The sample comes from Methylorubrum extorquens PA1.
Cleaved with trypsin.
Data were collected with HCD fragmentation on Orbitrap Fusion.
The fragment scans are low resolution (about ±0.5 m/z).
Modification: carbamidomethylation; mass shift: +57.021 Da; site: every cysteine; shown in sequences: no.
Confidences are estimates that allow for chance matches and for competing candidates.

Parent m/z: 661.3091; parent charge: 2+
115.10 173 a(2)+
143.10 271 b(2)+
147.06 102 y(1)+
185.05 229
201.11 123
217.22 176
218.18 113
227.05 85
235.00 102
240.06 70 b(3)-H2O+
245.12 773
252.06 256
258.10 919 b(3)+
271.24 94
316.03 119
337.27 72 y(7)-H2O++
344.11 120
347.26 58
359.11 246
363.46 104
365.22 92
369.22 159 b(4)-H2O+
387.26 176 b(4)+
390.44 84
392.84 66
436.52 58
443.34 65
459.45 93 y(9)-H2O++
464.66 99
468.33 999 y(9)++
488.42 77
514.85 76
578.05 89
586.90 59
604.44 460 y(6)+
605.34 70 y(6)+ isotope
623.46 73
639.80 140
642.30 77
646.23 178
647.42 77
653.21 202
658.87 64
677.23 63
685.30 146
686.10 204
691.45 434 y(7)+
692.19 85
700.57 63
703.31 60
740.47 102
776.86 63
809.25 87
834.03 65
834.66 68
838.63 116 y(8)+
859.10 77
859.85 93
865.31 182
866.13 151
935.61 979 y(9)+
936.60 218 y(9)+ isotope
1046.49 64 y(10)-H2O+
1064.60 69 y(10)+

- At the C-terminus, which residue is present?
  The residue is lysine (K).

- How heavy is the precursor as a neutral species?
  (m/z − 1.00728) × 2 = 1320.604 Da.

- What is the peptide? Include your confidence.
  AADEPFSPASMAK
Certainty: 99%

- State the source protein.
  serine-type D-Ala-D-Ala carboxypeptidase (TK0001_2859, A0A2N9AQ18), residues 57 to 69 (shared; other genes: 2).

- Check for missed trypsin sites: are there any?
  Zero missed sites.

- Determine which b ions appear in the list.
  b2, b3 and b4.

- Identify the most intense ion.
  m/z 468.33 = y(9)++; the last 9 residues (PFSPASMAK), charge 2+.